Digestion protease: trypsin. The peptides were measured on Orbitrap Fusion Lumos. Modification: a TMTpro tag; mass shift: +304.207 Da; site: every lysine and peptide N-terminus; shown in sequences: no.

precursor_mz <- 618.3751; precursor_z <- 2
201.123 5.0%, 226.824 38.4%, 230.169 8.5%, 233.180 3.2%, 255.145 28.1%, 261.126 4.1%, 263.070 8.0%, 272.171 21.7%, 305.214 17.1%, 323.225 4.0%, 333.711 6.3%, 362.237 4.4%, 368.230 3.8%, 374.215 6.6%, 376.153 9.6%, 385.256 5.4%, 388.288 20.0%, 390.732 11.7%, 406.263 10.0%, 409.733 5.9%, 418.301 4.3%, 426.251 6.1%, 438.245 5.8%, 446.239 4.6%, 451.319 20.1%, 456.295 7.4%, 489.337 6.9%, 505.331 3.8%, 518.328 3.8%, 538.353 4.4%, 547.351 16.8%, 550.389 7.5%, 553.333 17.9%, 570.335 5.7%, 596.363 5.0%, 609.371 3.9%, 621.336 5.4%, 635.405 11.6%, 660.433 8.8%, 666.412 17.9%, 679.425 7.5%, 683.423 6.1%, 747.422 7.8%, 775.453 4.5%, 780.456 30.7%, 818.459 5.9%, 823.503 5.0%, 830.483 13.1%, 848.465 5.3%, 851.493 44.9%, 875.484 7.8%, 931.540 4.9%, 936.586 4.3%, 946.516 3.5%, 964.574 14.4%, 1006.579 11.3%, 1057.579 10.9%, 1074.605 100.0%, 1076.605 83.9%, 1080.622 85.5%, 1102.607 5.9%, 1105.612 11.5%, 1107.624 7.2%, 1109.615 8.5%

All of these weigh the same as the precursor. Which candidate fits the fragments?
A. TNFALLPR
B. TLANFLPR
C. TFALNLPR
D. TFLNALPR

Select D (TFLNALPR).

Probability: 99%
Assigned peaks:
255.145 y2-NH3+
272.171 y2+
305.214 intact tag
368.230 y3-NH3+
385.256 y3+
406.263 b1+
446.239 int(FLNA)
456.295 y4+
553.333 b2+
570.335 y5+
609.371 precursor-H2O++
666.412 b3+
683.423 y6+
780.456 b4+
823.503 a5+
830.483 y7+
851.493 b5+
936.586 a6+
964.574 b6+